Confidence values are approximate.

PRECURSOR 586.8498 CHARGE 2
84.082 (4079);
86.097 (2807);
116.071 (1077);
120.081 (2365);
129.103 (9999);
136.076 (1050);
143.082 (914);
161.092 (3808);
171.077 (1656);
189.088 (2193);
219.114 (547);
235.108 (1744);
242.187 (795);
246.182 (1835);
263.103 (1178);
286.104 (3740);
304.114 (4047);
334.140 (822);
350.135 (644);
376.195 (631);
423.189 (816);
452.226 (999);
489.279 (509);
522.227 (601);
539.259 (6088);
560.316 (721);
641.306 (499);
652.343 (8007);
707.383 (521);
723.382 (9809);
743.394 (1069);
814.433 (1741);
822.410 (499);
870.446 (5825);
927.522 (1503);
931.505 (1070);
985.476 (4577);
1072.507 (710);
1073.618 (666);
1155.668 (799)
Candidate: KLDETGVALKV - highly likely, 90%
Calculated mass: 1171.6812 Da
Precursor error: +3.2 ppm
Bonds covered: 4 of 10
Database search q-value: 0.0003
Residues the ladder does not order: K1-L2, D3-V7, K10-V11
Fragment assignments:
84.08,imm(K-NH3)
86.10,imm(L/I)
242.19,b2
246.18,y2
743.39,b7
814.43,b8
927.52,b9
931.51,y9
Probable second peptide in the scan: TSDFALSNRY (2+), giving b2 189.09, b3 304.11, y3 452.23, y4 539.26, y5 652.34, y6 723.38, y7 870.45, y8 985.48, y9 1072.51

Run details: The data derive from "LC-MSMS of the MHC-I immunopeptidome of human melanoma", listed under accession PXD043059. Sampled organism(s): Homo sapiens. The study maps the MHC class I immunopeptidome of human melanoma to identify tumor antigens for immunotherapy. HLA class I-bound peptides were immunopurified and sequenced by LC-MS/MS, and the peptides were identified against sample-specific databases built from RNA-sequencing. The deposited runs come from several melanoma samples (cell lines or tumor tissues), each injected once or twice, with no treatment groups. The sample: extract: MHC class I immunoprecipitated peptides. Undigested sample; no protease applied. MS instrument: orbitrap.